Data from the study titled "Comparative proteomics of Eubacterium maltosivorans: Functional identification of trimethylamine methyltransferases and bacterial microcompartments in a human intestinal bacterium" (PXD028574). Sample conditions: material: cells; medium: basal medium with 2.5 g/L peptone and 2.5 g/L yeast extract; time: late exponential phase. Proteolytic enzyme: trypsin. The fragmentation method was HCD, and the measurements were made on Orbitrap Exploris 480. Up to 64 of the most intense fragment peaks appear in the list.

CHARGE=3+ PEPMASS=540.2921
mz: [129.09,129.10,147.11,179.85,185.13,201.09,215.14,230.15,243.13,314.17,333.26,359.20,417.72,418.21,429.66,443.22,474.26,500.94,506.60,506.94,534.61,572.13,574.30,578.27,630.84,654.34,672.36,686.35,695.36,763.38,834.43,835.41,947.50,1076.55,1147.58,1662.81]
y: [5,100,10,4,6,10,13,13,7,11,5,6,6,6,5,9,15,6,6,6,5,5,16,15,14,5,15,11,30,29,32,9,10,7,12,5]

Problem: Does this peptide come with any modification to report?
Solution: No, none.

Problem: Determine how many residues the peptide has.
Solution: 14 residues long.

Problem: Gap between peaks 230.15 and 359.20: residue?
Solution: The spacing comes out at 129.05. That corresponds to glutamate (E), residue mass 129.04.

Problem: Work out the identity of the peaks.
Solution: {"147.11": "y1", "578.27": "y4", "763.38": "y6", "834.43": "y7", "417.72": "y7^2+", "947.50": "y8", "474.26": "y8^2+", "1076.55": "y9", "1147.58": "y10", "574.30": "y10^2+", "630.84": "y11^2+", "695.36": "y12^2+", "230.15": "b2", "359.20": "b3", "672.36": "b6", "129.10": "y1-H2O", "686.35": "y12-H2O^2+", "654.34": "b6-H2O", "534.61": "precursor-NH3^3+", "185.13": "internal-LA", "201.09": "internal-AE", "215.14": "internal-EL-CO", "243.13": "internal-EL", "314.17": "internal-ELA", "443.22": "internal-ELAE"}

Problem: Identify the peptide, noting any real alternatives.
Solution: TKELAELAGKWNMK (very high, 99%)

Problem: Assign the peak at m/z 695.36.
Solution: For m/z 695.36, the assignment is y12^2+: the last 12 residues (ELAELAGKWNMK), charge 2+.